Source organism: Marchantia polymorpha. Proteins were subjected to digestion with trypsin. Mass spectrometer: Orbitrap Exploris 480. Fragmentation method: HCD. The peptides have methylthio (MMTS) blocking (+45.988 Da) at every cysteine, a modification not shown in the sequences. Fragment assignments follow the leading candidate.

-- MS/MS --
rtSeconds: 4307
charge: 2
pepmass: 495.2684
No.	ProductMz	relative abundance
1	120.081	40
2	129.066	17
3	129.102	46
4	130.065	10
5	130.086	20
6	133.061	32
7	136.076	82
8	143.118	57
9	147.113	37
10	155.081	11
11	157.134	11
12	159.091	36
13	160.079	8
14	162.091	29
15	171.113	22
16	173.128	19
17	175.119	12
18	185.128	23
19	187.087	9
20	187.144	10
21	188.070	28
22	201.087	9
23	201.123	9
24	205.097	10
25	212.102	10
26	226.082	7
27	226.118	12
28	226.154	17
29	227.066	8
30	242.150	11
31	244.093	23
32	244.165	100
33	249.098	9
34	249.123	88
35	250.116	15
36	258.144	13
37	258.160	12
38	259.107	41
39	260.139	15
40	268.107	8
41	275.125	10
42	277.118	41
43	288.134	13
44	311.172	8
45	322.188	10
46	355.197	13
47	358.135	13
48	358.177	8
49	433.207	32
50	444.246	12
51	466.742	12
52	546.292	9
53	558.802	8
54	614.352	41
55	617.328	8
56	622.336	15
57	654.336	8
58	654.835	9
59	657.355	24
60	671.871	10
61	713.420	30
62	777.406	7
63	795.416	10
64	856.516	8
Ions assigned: y1 +K = 147.113 | y2 +P = 244.165 | y4 +AE = 444.246 | y6 +GL = 614.352 | y7 +V = 713.420 | b2 +(+26)-YS = 277.118 | b4 +VG = 433.207 | b5 +L = 546.292 | b6 +A = 617.328 | y1-H2O = 129.102 | y1-NH3 = 130.086 | y2-H2O = 226.154 | y3-H2O = 355.197 | b2-H2O = 259.107 | b3-H2O = 358.177 | a1 = 162.091 | a2 = 249.123 | int. GL-CO = 143.118 | int. LA-CO = 157.134 | int. GL = 171.113 | int. LA = 185.128 | int. AE = 201.087 | int. GLA = 242.150 | immonium Y = 136.076
Best hit: (+26)-YSVGLAEPK (confidence 0.90)
Calculated mass: 988.5229 Da; Mass error: -0.7 ppm; Backbone bonds with an ion: 7 of 8; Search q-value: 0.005; Source protein: Nucleolar protein 56 (AXG93_2415s1090, A0A176VUP9); Organism: Marchantia polymorpha